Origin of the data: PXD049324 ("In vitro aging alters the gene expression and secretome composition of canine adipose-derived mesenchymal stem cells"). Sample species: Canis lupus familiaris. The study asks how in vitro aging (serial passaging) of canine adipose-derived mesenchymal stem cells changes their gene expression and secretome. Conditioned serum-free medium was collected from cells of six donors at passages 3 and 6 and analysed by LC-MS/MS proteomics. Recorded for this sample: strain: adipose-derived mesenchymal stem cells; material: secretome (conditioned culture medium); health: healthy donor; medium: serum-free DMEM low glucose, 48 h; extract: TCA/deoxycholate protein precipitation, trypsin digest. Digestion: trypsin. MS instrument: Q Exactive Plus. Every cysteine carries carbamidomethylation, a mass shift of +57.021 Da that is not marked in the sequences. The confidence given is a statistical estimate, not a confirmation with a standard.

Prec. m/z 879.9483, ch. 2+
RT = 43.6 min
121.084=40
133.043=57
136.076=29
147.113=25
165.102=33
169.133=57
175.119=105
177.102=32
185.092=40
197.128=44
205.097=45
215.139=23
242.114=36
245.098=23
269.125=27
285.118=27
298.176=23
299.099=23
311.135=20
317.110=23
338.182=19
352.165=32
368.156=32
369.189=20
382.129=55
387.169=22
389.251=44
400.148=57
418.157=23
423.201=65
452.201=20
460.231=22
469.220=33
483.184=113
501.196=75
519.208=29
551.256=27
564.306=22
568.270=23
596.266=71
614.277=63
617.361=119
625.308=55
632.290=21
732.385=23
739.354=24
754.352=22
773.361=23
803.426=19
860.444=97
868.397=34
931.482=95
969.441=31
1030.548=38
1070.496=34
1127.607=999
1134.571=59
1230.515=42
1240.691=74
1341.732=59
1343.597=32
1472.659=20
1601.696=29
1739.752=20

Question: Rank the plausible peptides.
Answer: N(+0.98)GSGTTLPVAGADVETLR
Estimated confidence: confident, 98%
Also possible: n/a

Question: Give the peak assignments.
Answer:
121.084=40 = unassigned
133.043=57 = unassigned
136.076=29 = unassigned
147.113=25 = unassigned
165.102=33 = unassigned
169.133=57 = int. PV-CO
175.119=105 = y(1)
177.102=32 = unassigned
185.092=40 = unassigned
197.128=44 = int. PV
205.097=45 = unassigned
215.139=23 = int. TL
242.114=36 = unassigned
245.098=23 = unassigned
269.125=27 = unassigned
285.118=27 = unassigned
298.176=23 = unassigned
299.099=23 = b(4)-H2O
311.135=20 = unassigned
317.110=23 = b(4)
338.182=19 = unassigned
352.165=32 = unassigned
368.156=32 = unassigned
369.189=20 = unassigned
382.129=55 = unassigned
387.169=22 = unassigned
389.251=44 = y(3)
400.148=57 = b(5)-H2O
418.157=23 = b(5)
423.201=65 = unassigned
452.201=20 = unassigned
460.231=22 = unassigned
469.220=33 = unassigned
483.184=113 = unassigned
501.196=75 = b(6)-H2O
519.208=29 = b(6)
551.256=27 = unassigned
564.306=22 = y(11) 2+
568.270=23 = unassigned
596.266=71 = unassigned
614.277=63 = b(7)-H2O
617.361=119 = y(5)
625.308=55 = unassigned
632.290=21 = b(7)
732.385=23 = y(6)
739.354=24 = unassigned
754.352=22 = unassigned
773.361=23 = unassigned
803.426=19 = y(7)
860.444=97 = y(8)
868.397=34 = unassigned
931.482=95 = y(9)
969.441=31 = unassigned
1030.548=38 = y(10)
1070.496=34 = unassigned
1127.607=999 = y(11)
1134.571=59 = unassigned
1230.515=42 = unassigned
1240.691=74 = y(12)
1341.732=59 = y(13)
1343.597=32 = unassigned
1472.659=20 = unassigned
1601.696=29 = unassigned
1739.752=20 = unassigned

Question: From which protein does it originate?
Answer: Sulfhydryl oxidase (QSOX1, A0A8C0PUZ8), residues 128 to 145.

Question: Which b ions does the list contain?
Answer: b4, b5, b6 and b7.

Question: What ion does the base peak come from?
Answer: The signal at m/z 1127.607 corresponds to y(11), namely the last 11 residues (PVAGADVETLR), charge 1+.

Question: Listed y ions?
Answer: y1, y3, y5, y6, y7, y8, y9, y10, y11, y12 and y13.